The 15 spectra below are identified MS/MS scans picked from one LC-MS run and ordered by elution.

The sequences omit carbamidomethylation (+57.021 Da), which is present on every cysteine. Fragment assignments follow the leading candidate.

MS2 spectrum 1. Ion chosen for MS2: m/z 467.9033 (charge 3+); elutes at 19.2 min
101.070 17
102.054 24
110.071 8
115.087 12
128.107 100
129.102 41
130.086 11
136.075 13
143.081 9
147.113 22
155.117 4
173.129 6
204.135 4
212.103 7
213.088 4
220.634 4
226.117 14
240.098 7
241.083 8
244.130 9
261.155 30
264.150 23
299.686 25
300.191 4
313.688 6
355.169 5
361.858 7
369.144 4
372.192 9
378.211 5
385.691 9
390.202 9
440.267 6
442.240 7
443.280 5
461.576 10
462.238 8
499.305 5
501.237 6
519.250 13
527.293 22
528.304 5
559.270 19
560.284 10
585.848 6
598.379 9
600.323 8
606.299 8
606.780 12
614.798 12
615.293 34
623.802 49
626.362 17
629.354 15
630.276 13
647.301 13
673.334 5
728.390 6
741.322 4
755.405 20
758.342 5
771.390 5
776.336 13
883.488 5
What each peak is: immonium Q = 101.070, immonium E = 102.054, a1 = 128.107, y1-H2O = 129.102, y1-NH3 = 130.086, y1 = 147.113, b3++ = 220.634, y2-NH3 = 244.130, y2 = 261.155, b4++ = 264.150, b5++ = 313.688, y3-H2O = 372.192, b6++ = 378.211, y3 = 390.202, b3 = 440.267, b7++ = 442.240, y4-H2O = 501.237, y4 = 519.250, b4 = 527.293, y10-H2O++ = 614.798, y10-NH3++ = 615.293, y10++ = 623.802, b5 = 626.362, y5-NH3 = 630.276, y5 = 647.301, b6 = 755.405, y6-H2O = 758.342, y6 = 776.336
Plausible peptides:
1. [Acetyl]-LQRSVEQEENK | 0.99

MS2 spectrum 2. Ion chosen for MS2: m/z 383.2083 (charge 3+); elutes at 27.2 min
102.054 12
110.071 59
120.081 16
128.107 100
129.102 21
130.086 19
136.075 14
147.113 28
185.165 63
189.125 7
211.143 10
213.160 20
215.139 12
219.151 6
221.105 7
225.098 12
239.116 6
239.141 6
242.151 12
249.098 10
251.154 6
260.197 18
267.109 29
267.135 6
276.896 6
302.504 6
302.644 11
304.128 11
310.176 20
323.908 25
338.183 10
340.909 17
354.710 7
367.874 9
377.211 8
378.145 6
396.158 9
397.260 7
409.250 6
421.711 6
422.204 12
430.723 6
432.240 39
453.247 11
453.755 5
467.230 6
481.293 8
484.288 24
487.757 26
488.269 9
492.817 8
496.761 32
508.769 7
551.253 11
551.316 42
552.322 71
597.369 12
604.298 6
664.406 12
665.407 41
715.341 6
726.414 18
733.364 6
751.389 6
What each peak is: immonium E = 102.054, immonium H = 110.071, a1 = 128.107, y1-H2O = 129.102, y1-NH3 = 130.086, y1 = 147.113, y2 = 260.197, b2-H2O = 267.135, internal ISH = 338.183, y6-H2O++ = 354.710, y3 = 397.260, b3 = 422.204, y7++ = 432.240, y4 = 484.288, y8-H2O++ = 487.757, y8++ = 496.761, y5 = 597.369, y6 = 726.414
Plausible peptides:
1. [Acetyl]-LEHEISHLK | 0.99

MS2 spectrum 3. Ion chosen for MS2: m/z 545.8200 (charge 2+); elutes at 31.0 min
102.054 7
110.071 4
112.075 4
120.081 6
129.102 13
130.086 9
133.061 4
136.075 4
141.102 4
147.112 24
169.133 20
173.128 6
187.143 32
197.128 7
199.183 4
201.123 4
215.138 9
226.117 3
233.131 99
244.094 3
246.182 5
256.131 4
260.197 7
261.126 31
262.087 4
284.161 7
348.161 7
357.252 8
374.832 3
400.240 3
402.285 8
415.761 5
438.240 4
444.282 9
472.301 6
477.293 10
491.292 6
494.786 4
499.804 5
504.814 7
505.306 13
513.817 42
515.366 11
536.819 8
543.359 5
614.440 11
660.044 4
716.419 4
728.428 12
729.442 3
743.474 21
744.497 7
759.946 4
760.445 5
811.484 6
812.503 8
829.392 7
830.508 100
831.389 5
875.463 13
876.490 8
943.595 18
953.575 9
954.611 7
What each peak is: immonium E = 102.054, y1-H2O = 129.102, y1-NH3 = 130.086, y1 = 147.112, internal LS-CO = 173.128, b2-CH4SO = 197.128, internal LS = 201.123, a2 = 233.131, y2 = 246.182, b2 = 261.126, b3-CH4SO = 284.161, b3 = 348.161, y3 = 402.285, y7++ = 415.761, y8++ = 472.301, prec-CH4SO++ = 513.817, y4 = 515.366, prec-H2O++ = 536.819, y5 = 614.440, y6 = 743.474, y7-H2O = 812.503, y7 = 830.508, y8 = 943.595
Plausible peptides:
1. M[Oxidation]LSEVLRVK | 0.99
Another precursor seems to contribute: TLM[Oxidation]NAVSPLK/2 at m/z 545.30, with b2 = 215.138, y2 = 260.197, y3 = 357.252, y4 = 444.282, y7 = 728.428, y8 = 875.463

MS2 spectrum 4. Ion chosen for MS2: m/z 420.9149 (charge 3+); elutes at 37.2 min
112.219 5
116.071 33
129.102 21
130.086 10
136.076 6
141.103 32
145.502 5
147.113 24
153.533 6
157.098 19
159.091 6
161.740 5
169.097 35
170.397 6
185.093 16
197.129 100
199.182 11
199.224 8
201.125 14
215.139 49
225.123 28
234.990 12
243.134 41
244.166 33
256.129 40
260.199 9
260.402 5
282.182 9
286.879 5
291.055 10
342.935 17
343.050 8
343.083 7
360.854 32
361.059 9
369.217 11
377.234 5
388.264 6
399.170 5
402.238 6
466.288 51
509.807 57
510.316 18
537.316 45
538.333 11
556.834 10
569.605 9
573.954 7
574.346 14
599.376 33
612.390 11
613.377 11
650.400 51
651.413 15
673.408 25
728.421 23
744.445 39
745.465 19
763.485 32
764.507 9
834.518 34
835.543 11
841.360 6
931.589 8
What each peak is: a1 = 116.071, y1-H2O = 129.102, y1-NH3 = 130.086, y1 = 147.113, a2 = 215.139, b2-H2O = 225.123, b2 = 243.134, internal SPA = 256.129, internal PAL = 282.182, internal SPAL = 369.217, y8++ = 466.288, y9++ = 509.807, y4 = 537.316, y5 = 650.400, y6-H2O = 745.465, y6 = 763.485, y7 = 834.518, y8 = 931.589
Plausible peptides:
1. [Acetyl]-TVSPALISRFK | 0.99

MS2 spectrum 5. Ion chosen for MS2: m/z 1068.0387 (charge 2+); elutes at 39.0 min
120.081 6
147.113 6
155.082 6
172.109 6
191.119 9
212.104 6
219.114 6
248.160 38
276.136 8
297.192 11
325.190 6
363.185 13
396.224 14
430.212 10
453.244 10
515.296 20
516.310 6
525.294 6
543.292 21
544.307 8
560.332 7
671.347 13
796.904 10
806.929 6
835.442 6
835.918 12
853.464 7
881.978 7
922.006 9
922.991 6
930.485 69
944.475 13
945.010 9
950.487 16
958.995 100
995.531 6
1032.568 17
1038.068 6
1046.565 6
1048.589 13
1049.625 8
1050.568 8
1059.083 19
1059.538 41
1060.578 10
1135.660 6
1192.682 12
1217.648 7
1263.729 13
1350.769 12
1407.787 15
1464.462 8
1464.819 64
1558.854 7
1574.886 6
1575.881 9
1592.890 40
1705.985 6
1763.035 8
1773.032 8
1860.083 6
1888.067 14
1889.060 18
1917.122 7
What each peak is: immonium F = 120.081, y1 = 147.113, internal GP = 155.082, a2 = 191.119, internal GPG = 212.104, b2 = 219.114, y2 = 248.160, b3 = 276.136, internal GPGL = 325.190, y3 = 363.185, internal PGLQ = 396.224, b5 = 430.212, internal PGLQG = 453.244, a6 = 515.296, b6 = 543.292, b7 = 671.347, y16++ = 796.904, y19++ = 930.485, b20++ = 944.475, y20-NH3++ = 950.487, y20++ = 958.995, y9 = 1048.589, prec-NH3++ = 1059.538
Plausible peptides:
1. AFGPGLQGGSAGSPARFTIDTK | 0.90

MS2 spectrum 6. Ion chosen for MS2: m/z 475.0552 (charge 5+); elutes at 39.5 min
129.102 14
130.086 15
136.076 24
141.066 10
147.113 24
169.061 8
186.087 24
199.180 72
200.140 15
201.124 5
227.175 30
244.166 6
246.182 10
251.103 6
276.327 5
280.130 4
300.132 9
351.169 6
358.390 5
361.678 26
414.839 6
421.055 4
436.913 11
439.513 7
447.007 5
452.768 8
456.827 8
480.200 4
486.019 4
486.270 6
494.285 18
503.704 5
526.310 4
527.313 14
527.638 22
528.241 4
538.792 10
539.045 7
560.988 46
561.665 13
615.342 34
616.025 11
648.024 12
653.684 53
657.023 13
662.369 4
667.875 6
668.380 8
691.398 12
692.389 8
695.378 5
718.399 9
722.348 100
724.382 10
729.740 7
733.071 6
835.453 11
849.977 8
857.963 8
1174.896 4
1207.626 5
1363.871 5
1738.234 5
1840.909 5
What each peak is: y1-H2O = 129.102, y1-NH3 = 130.086, immonium Y = 136.076, y1 = 147.113, b2-NH3 = 169.061, b2 = 186.087, y4-NH3++ = 201.124, y2 = 246.182, b3 = 300.132, y13+++ = 494.285, y14+++ = 527.313, b5 = 528.241, y15+++ = 560.988, y16+++ = 615.342, y17+++ = 653.684
Plausible peptides:
1. ANNIDYTVHSVRRALENTAVK | 0.90

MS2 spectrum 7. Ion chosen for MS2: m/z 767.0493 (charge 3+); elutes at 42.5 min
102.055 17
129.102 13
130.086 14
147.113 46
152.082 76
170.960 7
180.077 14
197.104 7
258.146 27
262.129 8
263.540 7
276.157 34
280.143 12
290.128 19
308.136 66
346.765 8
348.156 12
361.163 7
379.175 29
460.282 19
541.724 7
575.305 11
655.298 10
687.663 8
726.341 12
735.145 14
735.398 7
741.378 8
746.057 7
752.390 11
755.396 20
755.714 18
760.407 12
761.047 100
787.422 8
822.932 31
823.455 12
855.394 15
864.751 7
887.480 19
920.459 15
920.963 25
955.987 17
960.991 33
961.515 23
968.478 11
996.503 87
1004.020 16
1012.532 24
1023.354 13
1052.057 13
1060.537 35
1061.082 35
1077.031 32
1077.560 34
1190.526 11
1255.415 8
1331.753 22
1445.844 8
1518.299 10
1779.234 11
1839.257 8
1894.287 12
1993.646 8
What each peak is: immonium E = 102.055, y1-H2O = 129.102, y1-NH3 = 130.086, y1 = 147.113, a1 = 152.082, b1 = 180.077, y2-H2O = 258.146, y2 = 276.157, a2 = 280.143, b2-H2O = 290.128, b2 = 308.136, internal AFE = 348.156, b3-H2O = 361.163, b3 = 379.175, y4 = 460.282, y5 = 575.305, prec-H2O+++ = 761.047, y14++ = 787.422, y15++ = 822.932, y17++ = 960.991, y18++ = 996.503, y19++ = 1060.537, b19++ = 1077.031
Plausible peptides:
1. [Acetyl]-HQAFEAELSANQSRIDALEK | 0.90

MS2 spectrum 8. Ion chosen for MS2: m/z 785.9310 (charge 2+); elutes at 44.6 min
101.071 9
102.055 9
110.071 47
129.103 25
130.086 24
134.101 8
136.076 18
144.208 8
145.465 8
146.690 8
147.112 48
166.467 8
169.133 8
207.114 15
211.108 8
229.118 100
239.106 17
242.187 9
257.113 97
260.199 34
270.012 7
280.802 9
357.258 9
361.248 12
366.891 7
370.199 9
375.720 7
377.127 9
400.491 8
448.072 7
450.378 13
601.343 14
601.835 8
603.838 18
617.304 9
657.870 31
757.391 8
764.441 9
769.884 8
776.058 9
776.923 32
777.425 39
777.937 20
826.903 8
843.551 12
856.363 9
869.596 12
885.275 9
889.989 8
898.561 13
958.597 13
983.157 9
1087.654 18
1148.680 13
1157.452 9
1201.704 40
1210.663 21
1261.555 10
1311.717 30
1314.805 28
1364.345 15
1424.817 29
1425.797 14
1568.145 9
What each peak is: immonium E = 102.055, y1-H2O = 129.103, y1-NH3 = 130.086, y1 = 147.112, a2 = 229.118, b2-H2O = 239.106, y2-H2O = 242.187, b2 = 257.113, y2 = 260.199, y3 = 361.248, b3 = 370.199, y10++ = 601.343, y11++ = 657.870, prec-H2O++ = 776.923, prec-NH3++ = 777.425, y7 = 843.551
Plausible peptides:
1. [Acetyl]-DVLNEDVRNLTLK | 0.90

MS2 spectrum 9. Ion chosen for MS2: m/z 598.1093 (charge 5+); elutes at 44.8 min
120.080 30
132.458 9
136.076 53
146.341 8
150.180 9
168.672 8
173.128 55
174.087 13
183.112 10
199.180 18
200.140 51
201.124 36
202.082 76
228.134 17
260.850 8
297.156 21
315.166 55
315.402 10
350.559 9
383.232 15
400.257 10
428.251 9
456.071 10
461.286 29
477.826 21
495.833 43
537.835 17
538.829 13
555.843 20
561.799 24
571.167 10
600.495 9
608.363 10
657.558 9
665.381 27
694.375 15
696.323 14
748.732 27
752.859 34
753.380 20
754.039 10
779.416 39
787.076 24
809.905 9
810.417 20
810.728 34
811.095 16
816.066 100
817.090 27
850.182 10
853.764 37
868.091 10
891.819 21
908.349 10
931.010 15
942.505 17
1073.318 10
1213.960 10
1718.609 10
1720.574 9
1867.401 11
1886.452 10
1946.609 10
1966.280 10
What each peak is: immonium F = 120.080, immonium Y = 136.076, a2 = 173.128, b2-H2O = 183.112, b2 = 201.124, b3-H2O = 297.156, b3 = 315.166, a4 = 400.257, b4 = 428.251, y4 = 461.286, y5 = 608.363, y6 = 665.381, y7 = 779.416, y21+++ = 816.066, y22+++ = 853.764, y16++ = 931.010
Plausible peptides:
1. ISNLLSDYGYHLRGNEVLYNGFTGRK | 0.90

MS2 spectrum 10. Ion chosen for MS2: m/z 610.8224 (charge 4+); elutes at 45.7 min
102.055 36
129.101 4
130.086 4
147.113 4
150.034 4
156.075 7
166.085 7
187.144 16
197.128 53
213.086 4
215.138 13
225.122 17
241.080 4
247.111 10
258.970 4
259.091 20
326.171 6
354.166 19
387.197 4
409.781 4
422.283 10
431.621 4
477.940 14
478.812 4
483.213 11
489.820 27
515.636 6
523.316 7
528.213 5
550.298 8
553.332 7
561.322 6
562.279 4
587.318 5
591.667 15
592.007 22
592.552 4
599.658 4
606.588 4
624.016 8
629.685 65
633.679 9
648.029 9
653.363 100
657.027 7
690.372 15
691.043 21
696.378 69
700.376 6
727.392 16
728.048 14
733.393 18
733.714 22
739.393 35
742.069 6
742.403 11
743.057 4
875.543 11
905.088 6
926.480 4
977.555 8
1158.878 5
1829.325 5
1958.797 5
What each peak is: immonium E = 102.055, y1-H2O = 129.101, y1-NH3 = 130.086, y1 = 147.113, a2 = 197.128, b2 = 225.122, internal EE-H2O = 241.080, internal EE = 259.091, a3 = 326.171, b3 = 354.166, internal RTE = 387.197, y7++ = 422.283, y12+++ = 477.940, b4 = 483.213, y13+++ = 515.636, y9++ = 523.316, y14+++ = 553.332, y15+++ = 591.667, y16+++ = 629.685, y17+++ = 653.363, y18+++ = 696.378, y19+++ = 739.393
Plausible peptides:
1. [Gln->pyro-Glu]-QLEEANDLLRTESDTAVRLRK | 0.99

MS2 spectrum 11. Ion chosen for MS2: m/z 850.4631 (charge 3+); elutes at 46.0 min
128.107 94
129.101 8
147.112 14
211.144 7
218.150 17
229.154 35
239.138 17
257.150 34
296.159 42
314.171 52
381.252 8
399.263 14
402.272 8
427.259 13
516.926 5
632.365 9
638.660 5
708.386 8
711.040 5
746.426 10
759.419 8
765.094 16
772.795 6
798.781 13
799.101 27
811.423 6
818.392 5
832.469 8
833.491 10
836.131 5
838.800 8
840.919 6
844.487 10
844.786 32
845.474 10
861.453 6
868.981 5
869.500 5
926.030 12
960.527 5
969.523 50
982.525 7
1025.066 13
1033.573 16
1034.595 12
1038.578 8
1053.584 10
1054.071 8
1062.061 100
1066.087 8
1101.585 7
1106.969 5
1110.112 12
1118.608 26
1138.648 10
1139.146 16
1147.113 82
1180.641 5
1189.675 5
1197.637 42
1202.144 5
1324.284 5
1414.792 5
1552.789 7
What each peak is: a1 = 128.107, y1-H2O = 129.101, y1 = 147.112, y2 = 218.150, a2 = 229.154, b2-H2O = 239.138, b2 = 257.150, b3-H2O = 296.159, b3 = 314.171, a4 = 399.263, y4 = 402.272, b4 = 427.259, y6 = 632.365, prec-NH3+++ = 844.786, y16++ = 868.981, y18-H2O++ = 960.527, y18++ = 969.523, y19++ = 1033.573, y20++ = 1062.061, y21-NH3++ = 1110.112, y21++ = 1118.608, y22++ = 1147.113, y23++ = 1197.637, b23++ = 1202.144
Plausible peptides:
1. [Acetyl]-LTGLGQSNAALREHNSILETALAK | 0.90

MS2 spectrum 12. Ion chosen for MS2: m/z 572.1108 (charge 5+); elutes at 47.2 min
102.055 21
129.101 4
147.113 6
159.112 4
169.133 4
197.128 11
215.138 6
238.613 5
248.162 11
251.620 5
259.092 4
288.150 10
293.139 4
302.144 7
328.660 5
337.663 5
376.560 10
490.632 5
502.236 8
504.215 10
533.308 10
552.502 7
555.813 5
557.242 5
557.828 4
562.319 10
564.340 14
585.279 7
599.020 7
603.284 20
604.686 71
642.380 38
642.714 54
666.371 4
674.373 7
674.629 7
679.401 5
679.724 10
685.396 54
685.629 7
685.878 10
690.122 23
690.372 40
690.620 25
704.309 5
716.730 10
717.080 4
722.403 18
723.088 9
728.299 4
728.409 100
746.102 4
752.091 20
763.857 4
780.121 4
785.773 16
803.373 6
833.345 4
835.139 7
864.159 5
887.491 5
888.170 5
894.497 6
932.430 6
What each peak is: immonium E = 102.055, y1-H2O = 129.101, y1 = 147.113, a2 = 169.133, b2 = 197.128, internal LT = 215.138, internal EE = 259.092, y9+++ = 376.560, b5 = 502.236, internal PASM[Oxidation]T = 504.215, y13+++ = 533.308, y9++ = 564.340, b6 = 603.284, y15+++ = 604.686, y16+++ = 642.380, y16+++ iso1 = 642.714, y17+++ = 685.396, y18+++ = 728.409, y19+++ = 752.091, y20+++ = 785.773
Plausible peptides:
1. VPASM[Oxidation]TAEELTLEILDRRNVGIREK | 0.90

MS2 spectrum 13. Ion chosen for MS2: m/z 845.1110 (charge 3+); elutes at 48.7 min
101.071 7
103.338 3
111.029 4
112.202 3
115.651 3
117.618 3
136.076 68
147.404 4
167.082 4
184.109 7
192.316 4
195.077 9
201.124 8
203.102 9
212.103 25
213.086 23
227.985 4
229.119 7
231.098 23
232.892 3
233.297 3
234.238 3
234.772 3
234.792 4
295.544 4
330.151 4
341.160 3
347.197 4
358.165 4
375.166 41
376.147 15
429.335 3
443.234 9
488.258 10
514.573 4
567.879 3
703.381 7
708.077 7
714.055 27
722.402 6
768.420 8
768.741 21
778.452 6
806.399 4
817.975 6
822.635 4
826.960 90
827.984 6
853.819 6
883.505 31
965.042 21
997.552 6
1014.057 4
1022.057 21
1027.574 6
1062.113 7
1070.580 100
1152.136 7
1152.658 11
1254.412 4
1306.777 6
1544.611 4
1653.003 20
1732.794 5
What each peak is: immonium Q = 101.071, immonium Y = 136.076, internal PN-CO = 184.109, internal LD-CO = 201.124, a2 = 203.102, internal PN = 212.103, b2-H2O = 213.086, internal LD = 229.119, b2 = 231.098, y3 = 347.197, internal YPN = 375.166, b3-H2O = 376.147, y18+++ = 714.055, y14++ = 826.960, y15++ = 883.505, y16++ = 965.042, y17++ = 1022.057, y18++ = 1070.580
Plausible peptides:
1. ETYPNYLPLYVARLHQLDAEK | 0.90

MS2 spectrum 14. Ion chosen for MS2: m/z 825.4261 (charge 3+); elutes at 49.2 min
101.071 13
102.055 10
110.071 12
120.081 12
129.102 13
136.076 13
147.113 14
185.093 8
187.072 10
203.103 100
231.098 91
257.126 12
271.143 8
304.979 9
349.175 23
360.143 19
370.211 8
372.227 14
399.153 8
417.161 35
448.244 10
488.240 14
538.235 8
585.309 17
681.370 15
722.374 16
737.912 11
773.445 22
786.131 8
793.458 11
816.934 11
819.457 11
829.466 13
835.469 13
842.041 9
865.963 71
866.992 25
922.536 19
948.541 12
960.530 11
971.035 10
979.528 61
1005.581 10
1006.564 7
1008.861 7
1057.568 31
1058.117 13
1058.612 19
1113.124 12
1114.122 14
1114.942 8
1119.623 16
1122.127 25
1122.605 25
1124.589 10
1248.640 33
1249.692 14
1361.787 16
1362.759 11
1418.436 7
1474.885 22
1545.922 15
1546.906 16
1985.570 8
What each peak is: immonium Q = 101.071, immonium E = 102.055, immonium H = 110.071, y1-H2O = 129.102, y1 = 147.113, internal EG = 187.072, a2 = 203.103, b2 = 231.098, internal GQA = 257.126, internal GVN = 271.143, y3 = 349.175, b3 = 360.143, internal LGQA = 370.211, b4-H2O = 399.153, b4 = 417.161, y4 = 448.244, y5 = 585.309, y12++ = 681.370, y6 = 722.374, y13++ = 737.912, y16++ = 865.963, y8 = 948.541, y18-NH3++ = 971.035, y18++ = 979.528, y20++ = 1057.568, y11 = 1248.640
Plausible peptides:
1. TEEGVNLGQALLENGIIHHVSDK picked at isotope +1 | 0.90

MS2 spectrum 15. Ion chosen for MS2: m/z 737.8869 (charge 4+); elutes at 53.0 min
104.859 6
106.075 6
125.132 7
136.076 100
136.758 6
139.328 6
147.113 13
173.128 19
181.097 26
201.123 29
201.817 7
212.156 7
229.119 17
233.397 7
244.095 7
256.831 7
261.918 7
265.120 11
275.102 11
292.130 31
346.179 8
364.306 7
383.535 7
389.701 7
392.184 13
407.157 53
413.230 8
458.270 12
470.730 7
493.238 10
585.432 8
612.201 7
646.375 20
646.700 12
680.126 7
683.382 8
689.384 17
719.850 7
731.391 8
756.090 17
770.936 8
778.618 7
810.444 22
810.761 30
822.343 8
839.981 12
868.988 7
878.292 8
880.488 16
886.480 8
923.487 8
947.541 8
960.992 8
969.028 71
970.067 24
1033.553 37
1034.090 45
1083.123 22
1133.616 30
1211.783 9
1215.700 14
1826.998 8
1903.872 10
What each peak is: immonium Y = 136.076, y1 = 147.113, internal TV-CO = 173.128, internal TV = 201.123, internal DL = 229.119, internal QD = 244.095, internal YT = 265.120, b2-NH3 = 275.102, b2 = 292.130, internal DLY = 392.184, b3 = 407.157, y8++ = 458.270, y18+++ = 689.384, y6 = 731.391, y20+++ = 756.090, y13++ = 770.936, y21+++ = 810.444, y23+++ = 886.480, y17++ = 969.028, y18++ = 1033.553, y20++ = 1133.616
Plausible peptides:
1. YQDLYTVEPNNARQLVEIAARDIEK | 0.90

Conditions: Sample species: Homo sapiens. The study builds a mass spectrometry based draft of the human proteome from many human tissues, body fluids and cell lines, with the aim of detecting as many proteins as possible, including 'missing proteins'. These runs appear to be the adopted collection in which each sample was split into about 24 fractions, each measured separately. Cleaved with trypsin. MS2 fragmentation method: HCD.